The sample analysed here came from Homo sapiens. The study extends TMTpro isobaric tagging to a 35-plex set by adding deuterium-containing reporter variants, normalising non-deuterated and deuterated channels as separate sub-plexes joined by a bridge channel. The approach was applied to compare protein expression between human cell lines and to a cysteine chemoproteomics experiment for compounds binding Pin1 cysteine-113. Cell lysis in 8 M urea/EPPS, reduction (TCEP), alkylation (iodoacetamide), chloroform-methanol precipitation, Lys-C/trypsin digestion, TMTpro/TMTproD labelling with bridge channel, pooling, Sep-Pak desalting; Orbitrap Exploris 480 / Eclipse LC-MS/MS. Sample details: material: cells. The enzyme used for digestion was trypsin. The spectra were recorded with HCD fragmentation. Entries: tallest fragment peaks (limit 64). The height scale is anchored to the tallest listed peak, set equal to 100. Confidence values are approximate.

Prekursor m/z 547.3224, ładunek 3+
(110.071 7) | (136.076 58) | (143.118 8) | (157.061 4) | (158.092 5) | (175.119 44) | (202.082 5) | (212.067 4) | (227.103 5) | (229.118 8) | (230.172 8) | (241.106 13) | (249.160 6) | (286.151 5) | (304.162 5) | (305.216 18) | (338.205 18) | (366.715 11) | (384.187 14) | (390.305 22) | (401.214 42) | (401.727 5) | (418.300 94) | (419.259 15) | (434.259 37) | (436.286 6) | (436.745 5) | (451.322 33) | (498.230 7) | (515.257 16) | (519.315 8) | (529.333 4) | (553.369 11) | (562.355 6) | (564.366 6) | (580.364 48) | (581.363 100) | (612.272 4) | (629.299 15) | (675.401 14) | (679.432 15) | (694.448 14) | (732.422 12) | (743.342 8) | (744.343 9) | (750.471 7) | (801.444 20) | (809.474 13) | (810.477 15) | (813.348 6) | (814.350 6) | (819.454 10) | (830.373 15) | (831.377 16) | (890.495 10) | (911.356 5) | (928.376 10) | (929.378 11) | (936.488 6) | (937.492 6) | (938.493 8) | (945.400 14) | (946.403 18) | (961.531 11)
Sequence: [TMTpro]-ELQGSAAVEK[TMTpro] (99%)
PTMs: a TMTpro tag on the N-terminus and a TMTpro tag on K10
Elemental formula: C59[13C]14H124N14[15N]4O23
Bonds covered: 8 of 9
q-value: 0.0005
Protein match: Monoacylglycerol lipase ABHD6 (ABHD6, Q9BV23)
Species: Homo sapiens
Neutral mass: 1638.945 Da
Order not fixed by the main ion series: L2-Q3
Peaks accounted for: y2 580.364 | b1 434.259 | y1 451.322 | b5-H2O 801.444 | whole tag 305.216 | y3 679.432 | b3 675.401 | b4 732.422 | b7 961.531 | b6 890.495 | b5 819.454 | y4 750.471 | y2-H2O 562.355 | b2-H2O 529.333